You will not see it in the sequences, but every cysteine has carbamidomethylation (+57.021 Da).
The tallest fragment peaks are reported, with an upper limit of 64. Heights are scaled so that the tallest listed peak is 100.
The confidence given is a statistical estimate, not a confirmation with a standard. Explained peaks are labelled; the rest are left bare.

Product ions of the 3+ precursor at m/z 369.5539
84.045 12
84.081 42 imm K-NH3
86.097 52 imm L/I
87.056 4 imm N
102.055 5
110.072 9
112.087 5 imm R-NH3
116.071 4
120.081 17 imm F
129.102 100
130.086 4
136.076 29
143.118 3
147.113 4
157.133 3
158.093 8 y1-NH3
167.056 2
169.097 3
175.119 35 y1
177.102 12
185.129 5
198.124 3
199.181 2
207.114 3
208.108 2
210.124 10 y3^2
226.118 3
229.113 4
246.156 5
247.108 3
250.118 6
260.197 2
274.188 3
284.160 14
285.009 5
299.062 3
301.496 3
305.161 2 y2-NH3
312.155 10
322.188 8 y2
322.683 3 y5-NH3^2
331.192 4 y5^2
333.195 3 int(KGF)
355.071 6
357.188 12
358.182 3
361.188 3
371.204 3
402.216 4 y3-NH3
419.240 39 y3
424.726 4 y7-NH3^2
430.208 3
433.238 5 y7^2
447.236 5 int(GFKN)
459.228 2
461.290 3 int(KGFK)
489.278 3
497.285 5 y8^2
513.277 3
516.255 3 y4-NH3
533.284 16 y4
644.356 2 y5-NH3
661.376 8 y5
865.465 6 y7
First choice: LKGFKNPFR
Certainty: 0.99
Could also be: nothing close
PTMs: none
Calculated mass: 1105.6396 Da
Intensity explained: 49%
Backbone bonds with an ion: 7 of 8
Organism: Streptomyces peucetius

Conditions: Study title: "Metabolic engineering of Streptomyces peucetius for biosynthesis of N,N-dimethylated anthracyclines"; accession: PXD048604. This sample is of Streptomyces peucetius subsp. caesius origin. Digestion of the proteins employed trypsin. Fragmentation was carried out by HCD, with Q Exactive HF as the instrument.